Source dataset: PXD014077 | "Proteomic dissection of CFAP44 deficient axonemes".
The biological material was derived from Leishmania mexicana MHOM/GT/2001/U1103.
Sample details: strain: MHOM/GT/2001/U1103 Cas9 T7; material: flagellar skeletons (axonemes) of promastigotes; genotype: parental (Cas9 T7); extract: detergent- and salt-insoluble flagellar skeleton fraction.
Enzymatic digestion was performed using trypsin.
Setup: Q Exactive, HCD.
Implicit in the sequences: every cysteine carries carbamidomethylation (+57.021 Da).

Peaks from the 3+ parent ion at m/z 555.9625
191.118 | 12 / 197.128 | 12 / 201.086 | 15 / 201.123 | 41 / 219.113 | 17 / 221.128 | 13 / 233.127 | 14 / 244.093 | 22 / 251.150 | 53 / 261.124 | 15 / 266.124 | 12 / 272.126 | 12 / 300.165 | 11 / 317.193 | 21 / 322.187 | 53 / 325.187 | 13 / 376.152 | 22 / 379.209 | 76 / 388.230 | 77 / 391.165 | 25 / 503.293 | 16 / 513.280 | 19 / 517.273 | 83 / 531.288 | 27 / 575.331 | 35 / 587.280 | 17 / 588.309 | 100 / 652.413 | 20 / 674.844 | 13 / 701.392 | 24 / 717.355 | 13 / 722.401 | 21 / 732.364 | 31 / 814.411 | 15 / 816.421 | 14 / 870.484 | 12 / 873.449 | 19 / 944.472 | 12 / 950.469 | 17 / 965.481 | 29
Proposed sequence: IHQPVFAGDLAEAAAR [confident, 99%]
Formula: C74H116N22O22; Monoisotopic mass: 1664.8635 Da; Mass error: +1.3 ppm; Matched intensity: 66%; Cleavages seen: 11 of 15; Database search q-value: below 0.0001; Source protein: NADH dehydrogenase [ubiquinone] 1 alpha subcomplex subunit 9, mitochondrial (LMXM_34_2020, E9B680); Species: Leishmania mexicana; Neutral mass: 1664.866 Da
Fragment assignments:
191.118 | 12 = int. FA-CO / 197.128 | 12 = int. PV / 201.086 | 15 = int. AE / 201.123 | 41 = unassigned / 219.113 | 17 = int. FA / 221.128 | 13 = unassigned / 233.127 | 14 = unassigned / 244.093 | 22 = int. AGD / 251.150 | 53 = b2 / 261.124 | 15 = unassigned / 266.124 | 12 = int. HQ / 272.126 | 12 = int. AEA / 300.165 | 11 = y3-NH3 / 317.193 | 21 = y3 / 322.187 | 53 = unassigned / 325.187 | 13 = int. QPV / 376.152 | 22 = unassigned / 379.209 | 76 = b3 / 388.230 | 77 = y4 / 391.165 | 25 = unassigned / 503.293 | 16 = unassigned / 513.280 | 19 = unassigned / 517.273 | 83 = y5 / 531.288 | 27 = unassigned / 575.331 | 35 = b5 / 587.280 | 17 = int. PVFAGD / 588.309 | 100 = y6 / 652.413 | 20 = unassigned / 674.844 | 13 = unassigned / 701.392 | 24 = y7 / 717.355 | 13 = unassigned / 722.401 | 21 = b6 / 732.364 | 31 = unassigned / 814.411 | 15 = unassigned / 816.421 | 14 = y8 / 870.484 | 12 = unassigned / 873.449 | 19 = y9 / 944.472 | 12 = y10 / 950.469 | 17 = unassigned / 965.481 | 29 = b9